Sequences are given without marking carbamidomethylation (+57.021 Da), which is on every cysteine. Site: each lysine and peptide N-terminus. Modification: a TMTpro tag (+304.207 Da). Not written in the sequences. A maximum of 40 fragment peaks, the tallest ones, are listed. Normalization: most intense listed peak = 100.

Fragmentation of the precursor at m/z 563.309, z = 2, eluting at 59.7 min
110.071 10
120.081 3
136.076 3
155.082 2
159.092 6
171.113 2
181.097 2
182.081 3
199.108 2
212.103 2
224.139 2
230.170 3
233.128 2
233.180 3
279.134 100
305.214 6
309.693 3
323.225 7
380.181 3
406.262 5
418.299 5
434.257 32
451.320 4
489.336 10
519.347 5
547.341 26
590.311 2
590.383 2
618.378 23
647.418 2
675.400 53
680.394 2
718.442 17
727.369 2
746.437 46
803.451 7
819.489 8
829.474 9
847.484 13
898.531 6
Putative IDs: {"EIAGATPY": 0.99}
PTMs: only the fixed ones
Theoretical neutral mass: 1124.6038 Da
Intensity explained: 81%
Backbone bonds with an ion: 7 of 7
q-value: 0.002
Source protein: MICOS complex subunit Mic60 (Immt, Q3KR86)
Taxon: Rattus norvegicus
Measured neutral mass: 1124.603 Da
Cleavage: one end was not made by the enzyme
Annotation: y2 (279.13), b4 (675.40), b5 (746.44), b1 (434.26), b2 (547.34), b3 (618.38), a5 (718.44), b6 (847.48), b6-H2O (829.47), a6 (819.49), whole tag (305.21), a1 (406.26), a2 (519.35), y1 (182.08), y3 (380.18), immonium Y (136.08), a3 (590.38), internal-TP-CO (171.11), internal-TP (199.11), internal-TP-H2O (181.10)

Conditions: The sample was taken from Rattus norvegicus. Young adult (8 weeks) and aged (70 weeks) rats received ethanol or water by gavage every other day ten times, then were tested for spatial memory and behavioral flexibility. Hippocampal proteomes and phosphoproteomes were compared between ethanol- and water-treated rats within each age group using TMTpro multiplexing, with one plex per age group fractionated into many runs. Sample details: material: hippocampus; time: aged (70 weeks old at start); tmt mix: ethanol gavage and water gavage rats; fraction: 16. For digestion, trypsin was used. Instrument of acquisition: Q Exactive HF.